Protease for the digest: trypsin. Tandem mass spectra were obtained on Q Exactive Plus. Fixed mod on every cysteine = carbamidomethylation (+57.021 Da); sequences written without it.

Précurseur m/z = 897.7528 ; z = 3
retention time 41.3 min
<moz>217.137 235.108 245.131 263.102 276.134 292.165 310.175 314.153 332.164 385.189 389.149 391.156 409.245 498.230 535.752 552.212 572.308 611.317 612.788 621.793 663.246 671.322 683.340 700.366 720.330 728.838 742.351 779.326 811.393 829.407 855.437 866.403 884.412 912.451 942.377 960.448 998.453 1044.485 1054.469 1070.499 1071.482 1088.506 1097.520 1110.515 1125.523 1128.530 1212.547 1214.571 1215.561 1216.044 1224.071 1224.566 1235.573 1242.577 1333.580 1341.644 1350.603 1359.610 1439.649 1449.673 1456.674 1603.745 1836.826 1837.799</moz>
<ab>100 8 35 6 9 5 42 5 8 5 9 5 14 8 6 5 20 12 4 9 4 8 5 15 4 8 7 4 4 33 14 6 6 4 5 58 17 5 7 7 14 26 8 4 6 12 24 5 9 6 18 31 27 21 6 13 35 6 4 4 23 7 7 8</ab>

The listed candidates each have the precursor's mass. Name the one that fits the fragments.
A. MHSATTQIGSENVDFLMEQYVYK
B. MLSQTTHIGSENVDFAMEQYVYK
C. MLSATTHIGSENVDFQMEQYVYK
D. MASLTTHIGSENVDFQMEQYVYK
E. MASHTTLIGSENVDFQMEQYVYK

MLSATTHIGSENVDFQMEQYVYK, listed as C. A count of matched b and y ions gives 7 for A, 11 for B, 25 for C, 23 for D and 23 for E.

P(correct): 99%
Assigned peaks: 310.18 y2, 409.25 y3, 572.31 y4, 700.37 y5, 829.41 y6, 960.45 y7, 1088.51 y8, 1235.57 y9, 1350.60 y10, 1449.67 y11, 1224.07 y21++, 245.13 b2, 332.16 b3, 742.35 b7, 855.44 b8, 912.45 b9, 1128.53 b11, 1242.58 b12, 621.79 b12++, 1341.64 b13, 671.32 b13++, 1456.67 b14, 728.84 b14++, 1603.75 b15, 866.40 b16++, 292.17 y2-H2O, 683.34 y5-NH3, 811.39 y6-H2O, 1070.50 y8-H2O, 1071.48 y8-NH3, 535.75 y8-H2O++, 1333.58 y10-NH3, 314.15 b3-H2O, 385.19 b4-H2O, 1110.52 b11-H2O, 1224.57 b12-H2O, 612.79 b12-H2O++, 1439.65 b14-NH3, 720.33 b14-NH3++, 217.14 a2, 235.11 int DF-CO, 263.10 int DF, 276.13 int FQ, 389.15 int QME, 552.21 int MEQY